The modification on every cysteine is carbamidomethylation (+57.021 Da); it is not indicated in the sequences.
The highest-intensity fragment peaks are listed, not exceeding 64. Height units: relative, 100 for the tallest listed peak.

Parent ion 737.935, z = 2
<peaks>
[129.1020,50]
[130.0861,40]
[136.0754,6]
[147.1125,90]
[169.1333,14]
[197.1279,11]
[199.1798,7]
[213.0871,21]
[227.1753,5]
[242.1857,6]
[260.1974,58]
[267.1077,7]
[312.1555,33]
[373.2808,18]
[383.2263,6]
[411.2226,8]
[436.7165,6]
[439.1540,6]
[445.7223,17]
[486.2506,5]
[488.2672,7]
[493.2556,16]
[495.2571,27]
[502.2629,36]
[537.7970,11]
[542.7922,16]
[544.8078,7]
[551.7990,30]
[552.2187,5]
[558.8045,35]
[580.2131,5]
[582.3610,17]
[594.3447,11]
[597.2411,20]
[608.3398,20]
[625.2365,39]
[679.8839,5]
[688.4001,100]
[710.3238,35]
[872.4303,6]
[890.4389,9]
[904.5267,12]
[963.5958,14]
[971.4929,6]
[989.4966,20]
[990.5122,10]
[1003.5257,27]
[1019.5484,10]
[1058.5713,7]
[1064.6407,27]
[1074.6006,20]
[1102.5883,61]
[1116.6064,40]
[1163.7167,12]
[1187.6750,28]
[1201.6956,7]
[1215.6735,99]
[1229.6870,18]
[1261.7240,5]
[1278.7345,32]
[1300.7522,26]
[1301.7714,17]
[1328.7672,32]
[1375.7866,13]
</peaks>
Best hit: VPDVTGRYTILIK
Estimated confidence: 99%
Also possible: n/a
Mods: none
Intensity explained: 68%
Source protein: Filamin-A (FLNA, P21333)
Protein's organism: Homo sapiens
Measured neutral mass: 1473.855 Da
Ion assignments: 688.4001 y12²⁺ | 1215.6735 b11 | 147.1125 y1 | 1102.5883 b10 | 260.1974 y2 | 129.1020 y1-H2O | 130.0861 y1-NH3 | 312.1555 b3 | 1328.7672 b12 | 1278.7345 y11 | 551.7990 b10²⁺ | 1187.6750 a11 | 1064.6407 y9 | 495.2571 b9²⁺ | 213.0871 internal PD | 1074.6006 a10 | 608.3398 b11²⁺ | 989.4966 b9 | 373.2808 y3 | 582.3610 y10²⁺ | 542.7922 b10-H2O²⁺ | 169.1333 a2 | 963.5958 y8 | 1375.7866 y12 | 1163.7167 y10 | 197.1279 b2 | 411.2226 b4 | 199.1798 internal IL-CO | 136.0754 imm Y | 242.1857 y2-H2O | 383.2263 a4 | 971.4929 b9-H2O | 227.1753 internal IL | 679.8839 y12-NH3²⁺ | 1261.7240 y11-NH3 | 486.2506 b9-H2O²⁺

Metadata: Derived from Homo sapiens. The protease used was trypsin. Spectra were recorded on LTQ Orbitrap Elite using HCD fragmentation.